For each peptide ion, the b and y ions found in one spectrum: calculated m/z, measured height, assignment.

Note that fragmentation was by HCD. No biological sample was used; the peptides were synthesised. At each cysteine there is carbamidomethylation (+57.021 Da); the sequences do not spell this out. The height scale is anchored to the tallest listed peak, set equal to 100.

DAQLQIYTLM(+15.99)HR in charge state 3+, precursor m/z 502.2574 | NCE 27
175.119 14 y1
187.071 56 b2
286.652 2 y4²⁺
312.178 12 y2
315.130 37 b3
337.176 11 y5²⁺
418.708 30 y6²⁺
428.214 12 b4
459.213 17 y3
475.250 36 y7²⁺
539.279 38 y8²⁺
556.273 5 b5
572.297 18 y4
595.821 100 y9²⁺
659.850 39 y10²⁺
669.357 5 b6
673.345 40 y5
695.369 3 y11²⁺
836.408 46 y6
949.492 23 y7
1077.551 6 y8

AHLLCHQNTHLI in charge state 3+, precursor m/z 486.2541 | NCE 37
132.102 5 y1
209.103 100 b2
245.186 9 y2
322.187 32 b3
366.684 1 b6²⁺
382.245 6 y3
430.713 4 b7²⁺
431.730 2 y7²⁺
435.271 7 b4
483.293 2 y4
487.735 8 b8²⁺
511.745 4 y8²⁺
538.259 3 b9²⁺
568.287 2 y9²⁺
595.302 6 b5
597.336 2 y5
606.788 1 b10²⁺
725.394 1 y6
732.361 4 b6
860.420 4 b7
862.453 3 y7
974.463 4 b8
1022.484 3 y8
1075.510 4 b9
1135.568 1 y9

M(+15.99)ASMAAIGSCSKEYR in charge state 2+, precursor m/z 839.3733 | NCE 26
175.119 24 y1
219.080 20 b2
338.182 19 y2
467.225 13 y3
508.189 19 b5
579.227 23 b6
692.311 17 b7
730.337 38 y13²⁺
929.415 18 y7
986.436 100 y8
1099.520 44 y9
1170.557 55 y10
1241.594 44 y11
1372.635 13 y12
1459.667 14 y13
1503.628 13 b14

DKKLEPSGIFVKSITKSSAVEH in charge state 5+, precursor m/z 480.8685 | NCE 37
156.077 100 y1
244.129 7 b2
253.133 8 y7³⁺
285.119 16 y2
307.679 2 b5²⁺
356.205 4 b6²⁺
372.224 4 b3
379.196 2 y7²⁺
384.188 7 y3
396.219 3 y11³⁺
399.721 2 b7²⁺
428.232 4 b8²⁺
429.242 1 y12³⁺
429.719 4 y8²⁺
455.225 9 y4
477.273 1 b13³⁺
478.265 2 y13³⁺
484.774 4 b9²⁺
485.308 4 b4
486.261 3 y9²⁺
529.777 7 y10²⁺
534.966 1 y15³⁺
542.257 8 y5
558.308 1 b10²⁺
563.977 1 y16³⁺
593.825 6 y11²⁺
614.351 9 b5
629.289 16 y6
643.359 2 y12²⁺
716.893 3 y13²⁺
757.384 4 y7
845.462 2 y16²⁺
855.457 5 b8
858.432 6 y8
968.541 3 b9
971.516 1 y9
1058.548 3 y10
1115.609 1 b10

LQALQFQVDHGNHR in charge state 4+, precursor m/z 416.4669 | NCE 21
175.119 5 y1
207.439 1 y5³⁺
242.150 27 b2
278.804 3 y7³⁺
310.654 20 y5²⁺
312.178 2 y2
313.187 45 b3
321.490 3 y8³⁺
368.168 21 y6²⁺
370.513 13 y9³⁺
413.199 3 y10³⁺
417.702 79 y7²⁺
426.271 33 b4
450.894 3 y11³⁺
474.573 4 y12³⁺
481.731 51 y8²⁺
483.242 8 y4
517.259 3 y13³⁺
554.330 29 b5
555.265 100 y9²⁺
619.295 16 y10²⁺
620.301 12 y5
675.837 1 y11²⁺
676.341 2 b12²⁺
701.398 5 b6
735.328 5 y6
829.457 1 b7
834.397 3 y7